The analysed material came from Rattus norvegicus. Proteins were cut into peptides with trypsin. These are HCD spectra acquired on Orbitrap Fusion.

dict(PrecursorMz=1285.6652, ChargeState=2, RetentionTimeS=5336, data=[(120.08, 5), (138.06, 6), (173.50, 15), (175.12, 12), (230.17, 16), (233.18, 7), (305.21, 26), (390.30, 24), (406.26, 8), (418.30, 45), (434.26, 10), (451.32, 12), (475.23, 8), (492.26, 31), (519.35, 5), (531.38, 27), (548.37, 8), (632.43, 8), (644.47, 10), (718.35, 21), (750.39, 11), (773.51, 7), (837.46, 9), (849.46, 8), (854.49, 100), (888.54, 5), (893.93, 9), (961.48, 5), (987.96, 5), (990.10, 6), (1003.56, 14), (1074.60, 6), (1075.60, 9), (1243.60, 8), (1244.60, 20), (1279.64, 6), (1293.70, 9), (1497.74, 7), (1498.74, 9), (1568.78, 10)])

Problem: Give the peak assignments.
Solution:
175.12	y(1)
305.21	tag ion
390.30	a(1)
418.30	b(1)
475.23	y(4)-NH3
492.26	y(4)
531.38	b(2)
644.47	b(3)
718.35	y(6)
773.51	b(4)
888.54	b(5)
1003.56	b(6)
1074.60	b(7)
1243.60	y(11)

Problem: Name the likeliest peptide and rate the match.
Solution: [+304.2071]-ILLEDDAPGVPGEIEPEPGYR, 99%

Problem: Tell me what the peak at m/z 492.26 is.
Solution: m/z 492.26 represents y(4), namely the last 4 residues (PGYR), charge 1+.

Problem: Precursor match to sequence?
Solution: The deviation from the calculated m/z of 1285.6691 is -3.0 ppm.

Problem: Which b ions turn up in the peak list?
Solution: b1, b2, b3, b4, b5, b6 and b7.